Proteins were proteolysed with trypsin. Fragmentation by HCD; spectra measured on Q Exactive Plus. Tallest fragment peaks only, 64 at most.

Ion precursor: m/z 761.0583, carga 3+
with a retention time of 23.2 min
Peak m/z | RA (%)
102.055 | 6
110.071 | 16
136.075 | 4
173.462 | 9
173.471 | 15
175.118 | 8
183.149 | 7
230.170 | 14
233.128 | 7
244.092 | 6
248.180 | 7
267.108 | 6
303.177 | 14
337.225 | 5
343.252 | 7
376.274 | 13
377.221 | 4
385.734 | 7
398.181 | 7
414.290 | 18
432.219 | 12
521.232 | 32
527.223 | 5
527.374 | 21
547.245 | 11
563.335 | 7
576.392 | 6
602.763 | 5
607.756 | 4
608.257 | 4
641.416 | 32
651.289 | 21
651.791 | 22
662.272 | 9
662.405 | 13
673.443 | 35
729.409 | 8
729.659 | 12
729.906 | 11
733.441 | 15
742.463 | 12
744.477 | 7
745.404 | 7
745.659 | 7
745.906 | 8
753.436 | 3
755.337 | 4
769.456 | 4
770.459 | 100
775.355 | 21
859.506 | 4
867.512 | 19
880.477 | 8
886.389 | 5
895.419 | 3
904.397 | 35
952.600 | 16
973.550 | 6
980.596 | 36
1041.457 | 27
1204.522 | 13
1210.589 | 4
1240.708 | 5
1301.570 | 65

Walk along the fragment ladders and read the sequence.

Precursor m/z 761.0583, charge 3+, neutral mass 2280.153 Da.

y series, C-terminal residue first, counted from water plus a proton (19.018):
y1 175.118: +156.100 = R
y2 303.177: +128.059 = Q
y3 432.219: +129.042 = E
y4 547.245: +115.026 = D
y5 662.272: +115.027 = D
y6 775.355: +113.083 = L/I
y7 904.397: +129.042 = E
y8 1041.457: +137.060 = H
y9 1204.522: +163.065 = Y
y10 1301.570: +97.048 = P
Interval from the last y ion to the full peptide (MH+): 979.59 = residues left unassigned

b series (read from the N-terminus; start 1.007, a proton):
b1 343.252: +342.245 = L/I with the terminal +229.16
b2 414.290: +71.038 = A
b3 527.374: +113.084 = L/I
b4 641.416: +114.042 = N
b5 770.459: +129.043 = E
b6 867.512: +97.053 = P
b7 980.596: +113.084 = L/I
b9 1240.708: +260.112 = a mass that would fit L/I + M(+15.99), or P + Y

Result: [+229.1629]-IAINEPIPYHELDDEQR, 2280.159 Da (calculated). The mass differences alone cannot distinguish L from I.

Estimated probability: 0.99
Fragment matches:
102.055 → immonium E
110.071 → immonium H
136.075 → immonium Y
175.118 → y1
230.170 → cleaved tag
244.092 → internal NE
267.108 → internal HE
303.177 → y2
343.252 → b1
398.181 → internal PYH
414.290 → b2
432.219 → y3
521.232 → y8++
527.223 → internal PYHE
527.374 → b3
547.245 → y4
602.763 → y9++
641.416 → b4
651.289 → y10++
651.791 → y10++ isotope
662.272 → y5
742.463 → a5
753.436 → b5-NH3
755.337 → internal PYHELD
770.459 → b5
775.355 → y6
867.512 → b6
886.389 → y7-H2O
904.397 → y7
952.600 → a7
980.596 → b7
1041.457 → y8
1204.522 → y9
1240.708 → b9
1301.570 → y10